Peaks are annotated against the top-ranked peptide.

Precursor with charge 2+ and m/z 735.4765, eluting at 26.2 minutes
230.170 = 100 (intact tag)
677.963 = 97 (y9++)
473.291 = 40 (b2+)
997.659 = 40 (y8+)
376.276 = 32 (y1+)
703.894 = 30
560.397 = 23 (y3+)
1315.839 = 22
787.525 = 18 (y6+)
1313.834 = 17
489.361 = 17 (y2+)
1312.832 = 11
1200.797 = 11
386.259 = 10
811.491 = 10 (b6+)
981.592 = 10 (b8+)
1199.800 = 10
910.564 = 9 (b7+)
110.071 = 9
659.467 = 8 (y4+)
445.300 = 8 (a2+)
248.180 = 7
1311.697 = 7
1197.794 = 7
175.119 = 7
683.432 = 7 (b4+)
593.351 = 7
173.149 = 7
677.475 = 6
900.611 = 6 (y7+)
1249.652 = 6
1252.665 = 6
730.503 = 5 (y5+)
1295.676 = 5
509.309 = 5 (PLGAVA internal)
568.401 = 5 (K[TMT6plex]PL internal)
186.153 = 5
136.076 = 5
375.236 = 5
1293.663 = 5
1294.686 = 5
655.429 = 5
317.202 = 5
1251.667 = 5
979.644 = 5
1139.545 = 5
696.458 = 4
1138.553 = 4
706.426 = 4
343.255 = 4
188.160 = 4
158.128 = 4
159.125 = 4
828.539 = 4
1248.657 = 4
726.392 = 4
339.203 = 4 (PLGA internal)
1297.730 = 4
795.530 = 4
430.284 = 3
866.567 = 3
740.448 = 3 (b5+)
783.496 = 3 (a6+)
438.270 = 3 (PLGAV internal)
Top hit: DK[TMT6plex]PLGAVALK[TMT6plex] [99%]
Elemental formula: C62[13C]8H122N14[15N]2O17; Precursor mass error: +0.1 ppm; Bonds covered: 9 of 9; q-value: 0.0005; Species: Escherichia coli; Observed mass: 1468.938 Da; Order not shown by the fragments: none

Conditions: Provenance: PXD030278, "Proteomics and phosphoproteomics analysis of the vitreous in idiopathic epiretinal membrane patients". The material is from Homo sapiens. Experimental condition: material: vitreous humor. The digest was prepared with trypsin. Run on Orbitrap Exploris 480, fragmented with HCD.